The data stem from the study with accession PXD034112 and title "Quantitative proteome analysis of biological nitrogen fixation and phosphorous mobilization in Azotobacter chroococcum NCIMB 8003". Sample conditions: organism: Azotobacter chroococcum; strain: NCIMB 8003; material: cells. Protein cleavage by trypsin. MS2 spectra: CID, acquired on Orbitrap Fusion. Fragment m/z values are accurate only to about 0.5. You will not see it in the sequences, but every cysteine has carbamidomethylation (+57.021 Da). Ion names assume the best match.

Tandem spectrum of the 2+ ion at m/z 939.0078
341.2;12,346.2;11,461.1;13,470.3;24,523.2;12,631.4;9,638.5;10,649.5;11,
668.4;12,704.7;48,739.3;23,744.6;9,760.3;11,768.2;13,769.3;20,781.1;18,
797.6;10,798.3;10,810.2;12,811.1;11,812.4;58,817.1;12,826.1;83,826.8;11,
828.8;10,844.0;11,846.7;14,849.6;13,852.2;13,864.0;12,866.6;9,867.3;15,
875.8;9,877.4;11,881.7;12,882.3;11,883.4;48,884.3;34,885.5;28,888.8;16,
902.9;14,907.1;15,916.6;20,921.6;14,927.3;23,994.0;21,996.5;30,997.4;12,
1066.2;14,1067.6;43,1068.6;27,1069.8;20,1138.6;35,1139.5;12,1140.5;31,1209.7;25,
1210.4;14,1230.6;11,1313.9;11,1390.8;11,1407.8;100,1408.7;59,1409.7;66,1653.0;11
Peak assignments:
mz,ion
346.2,y3
461.1,y4
812.4,y7
883.4,y8
996.5,y9
1067.6,y10
1138.6,y11
1209.7,y12
1407.8,y14
704.7,y14++
826.1,y16++
341.2,b3
470.3,b4
668.4,b6
739.3,b7
884.3,y8 iso1
997.4,y9 iso1
1068.6,y10 iso1
1139.5,y11 iso1
1408.7,y14 iso1
Likeliest peptide: IINEPTAAALAYGMDKAK (99%)
Monoisotopic mass: 1875.9764 Da
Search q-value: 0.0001
Measured neutral mass: 1876.001 Da
Residues whose order the peaks leave open: P5-T6, Y12-M14, K16-K18